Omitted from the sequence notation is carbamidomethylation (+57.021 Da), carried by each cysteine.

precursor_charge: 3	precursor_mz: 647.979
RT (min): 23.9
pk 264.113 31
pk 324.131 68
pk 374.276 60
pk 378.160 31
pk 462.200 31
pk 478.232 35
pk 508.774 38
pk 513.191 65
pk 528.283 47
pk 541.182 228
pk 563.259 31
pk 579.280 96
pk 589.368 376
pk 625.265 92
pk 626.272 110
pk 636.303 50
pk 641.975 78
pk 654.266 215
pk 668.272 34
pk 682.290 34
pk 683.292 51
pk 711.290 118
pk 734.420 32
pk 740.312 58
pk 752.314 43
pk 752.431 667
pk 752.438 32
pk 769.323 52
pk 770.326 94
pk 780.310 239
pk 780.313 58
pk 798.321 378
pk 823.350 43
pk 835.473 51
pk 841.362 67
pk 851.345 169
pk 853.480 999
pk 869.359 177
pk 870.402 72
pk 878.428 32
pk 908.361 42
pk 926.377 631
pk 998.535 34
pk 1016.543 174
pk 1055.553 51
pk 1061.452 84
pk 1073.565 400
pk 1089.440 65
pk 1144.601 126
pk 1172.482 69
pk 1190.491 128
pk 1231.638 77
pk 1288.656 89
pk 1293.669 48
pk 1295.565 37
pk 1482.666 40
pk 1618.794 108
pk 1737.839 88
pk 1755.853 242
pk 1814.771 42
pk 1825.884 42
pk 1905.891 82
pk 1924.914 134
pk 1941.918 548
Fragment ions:
374.276 → y3 +VKK
589.368 → y5 +SQ
752.431 → y6 +Y
853.480 → y7 +T
1016.543 → y8 +Y
508.774 → y8++
1073.565 → y9 +G
1144.601 → y10 +A
1231.638 → y11 +S
1288.656 → y12 +G
1618.794 → y15 +GCI
1755.853 → y16 +H
878.428 → y16++
324.131 → b3 +DAH
541.182 → b5 +GC
654.266 → b6 +I
711.290 → b7 +G
798.321 → b8 +S
869.359 → b9 +A
926.377 → b10 +G
1089.440 → b11 +Y
1190.491 → b12 +T
734.420 → y6-H2O
835.473 → y7-H2O
998.535 → y8-H2O
1055.553 → y9-H2O
528.283 → y9-H2O++
1737.839 → y16-H2O
780.310 → b8-H2O
851.345 → b9-H2O
908.361 → b10-H2O
1172.482 → b12-H2O
668.272 → b13-H2O++
513.191 → a5
626.272 → a6
683.292 → a7
770.326 → a8
841.362 → a9
1061.452 → a11
641.975 → precursor-H2O+++
1941.918 → precursor
478.232 → internal YSQV
ID: DAHGCIGSAGYTYSQVKK - 0.99
Calculated monoisotopic mass: 1940.9051 Da | Intensity explained: 86% | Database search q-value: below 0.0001 | Measured neutral mass: 1940.915 Da

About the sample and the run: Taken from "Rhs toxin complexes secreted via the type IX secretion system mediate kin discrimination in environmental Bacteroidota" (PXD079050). Sample source (organism): Chryseobacterium nematophagum. The study asks how Rhs toxin complexes (RtnA, RtnB, RtnC) of Chryseobacterium nematophagum are secreted and whether secretion depends on the type IX secretion system. Culture supernatant proteins (secretomes) from wild type and a T9SS mutant were compared by label-free proteomics, three replicates each. Sample conditions: material: culture supernatant (secreted proteins); time: overnight culture; extract: TCA precipitation. The enzyme used for digestion was trypsin. Which instrument? timsTOF HT.